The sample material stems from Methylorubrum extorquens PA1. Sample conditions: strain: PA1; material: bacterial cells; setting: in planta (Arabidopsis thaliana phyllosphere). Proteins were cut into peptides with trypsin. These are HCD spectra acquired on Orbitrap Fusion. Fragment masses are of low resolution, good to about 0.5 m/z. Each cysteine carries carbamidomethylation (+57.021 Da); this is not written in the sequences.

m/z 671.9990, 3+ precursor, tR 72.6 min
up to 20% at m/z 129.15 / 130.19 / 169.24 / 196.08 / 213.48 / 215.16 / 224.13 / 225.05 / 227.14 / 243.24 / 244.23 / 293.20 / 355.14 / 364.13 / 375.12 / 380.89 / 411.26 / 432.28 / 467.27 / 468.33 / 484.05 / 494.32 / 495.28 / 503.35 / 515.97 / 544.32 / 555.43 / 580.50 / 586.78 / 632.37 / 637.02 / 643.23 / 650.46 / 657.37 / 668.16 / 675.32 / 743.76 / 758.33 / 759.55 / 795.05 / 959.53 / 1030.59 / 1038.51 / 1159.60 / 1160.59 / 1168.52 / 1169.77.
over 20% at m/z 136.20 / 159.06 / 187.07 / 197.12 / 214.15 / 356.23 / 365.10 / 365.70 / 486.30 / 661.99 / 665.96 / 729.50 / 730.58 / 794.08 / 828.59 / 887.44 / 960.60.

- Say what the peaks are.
  244.23 -> y2+ +PK, 375.12 -> y3+ +M, 503.35 -> y4+ +K, 632.37 -> y5+ +E, 729.50 -> y6+ +P, 365.10 -> y6++, 828.59 -> y7+ +V, 959.53 -> y8+ +M, 1030.59 -> y9+ +A, 515.97 -> y9++, 1159.60 -> y10+ +E, 580.50 -> y10++, 661.99 -> y11++ +Y, 743.76 -> y12++ +Y, 794.08 -> y13++ +T, 643.23 -> b10++, 129.15 -> y1-H2O+, 130.19 -> y1-NH3+, 227.14 -> y2-NH3+, 486.30 -> y4-NH3+, 224.13 -> b2-H2O+, 411.26 -> b3-NH3+, 675.32 -> b5-NH3+, 214.15 -> a2+, 665.96 -> precursor-H2O+++, 136.20 -> imm. Y, 159.06 -> imm. W, 730.58 -> y6+ iso1

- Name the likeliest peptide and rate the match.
  QIWTYYEAMVPEKMPK (firm)

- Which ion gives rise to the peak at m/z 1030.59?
  The signal at m/z 1030.59 corresponds to y9+, namely the last 9 residues (AMVPEKMPK), charge 1+.

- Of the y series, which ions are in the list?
  y2, y3, y4, y5, y6, y7, y8, y9, y10, y11, y12 and y13.

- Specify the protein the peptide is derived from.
  Dihydrolipoyl dehydrogenase (pdhD, Q8KTE6), residues 173 to 188; number of other genes with the same peptide: 2.